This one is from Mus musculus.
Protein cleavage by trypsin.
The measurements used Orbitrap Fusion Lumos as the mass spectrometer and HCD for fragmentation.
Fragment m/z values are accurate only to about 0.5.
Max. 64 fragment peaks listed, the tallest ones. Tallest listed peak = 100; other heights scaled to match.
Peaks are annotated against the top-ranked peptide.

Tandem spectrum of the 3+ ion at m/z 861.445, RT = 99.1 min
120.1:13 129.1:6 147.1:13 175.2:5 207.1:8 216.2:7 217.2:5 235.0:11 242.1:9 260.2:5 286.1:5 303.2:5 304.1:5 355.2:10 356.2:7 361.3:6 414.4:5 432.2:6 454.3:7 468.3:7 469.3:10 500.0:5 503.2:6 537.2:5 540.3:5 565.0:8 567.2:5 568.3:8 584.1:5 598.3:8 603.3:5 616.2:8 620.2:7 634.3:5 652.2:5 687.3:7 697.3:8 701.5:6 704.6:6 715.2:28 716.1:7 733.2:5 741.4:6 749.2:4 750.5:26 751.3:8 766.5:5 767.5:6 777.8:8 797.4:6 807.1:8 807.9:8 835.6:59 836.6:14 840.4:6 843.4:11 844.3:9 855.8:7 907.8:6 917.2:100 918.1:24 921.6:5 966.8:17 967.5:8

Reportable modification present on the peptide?
No, there is none to report.

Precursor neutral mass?
From (m/z − 1.00728) × 3 we get 2581.313 Da.

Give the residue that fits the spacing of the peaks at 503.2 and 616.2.
The peaks are 113.0 apart, matching leucine or isoleucine (L/I) with residue mass 113.1.

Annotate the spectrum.
917.2: y19++
835.6: y18++
715.2: y15++
750.5: y16++ or b7
966.8: y20++
120.1: immonium F
147.1: y1
235.0: b2
242.1: y2-H2O
565.0: y11++
616.2: y6
807.1: y17++
207.1: a2
361.3: y3
503.2: y5
129.1: y1-H2O
537.2: b5
260.2: y2
304.1: b3-H2O
634.3: b6-NH3

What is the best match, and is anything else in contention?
{"FSSQSNVYGLAGGADGRGELLAATLK": "99%"}

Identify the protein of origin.
KICSTOR complex protein kaptin (Kptn, Q8VCX6), residues 21 to 46.

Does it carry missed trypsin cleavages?
1, on the C-terminal side of R17.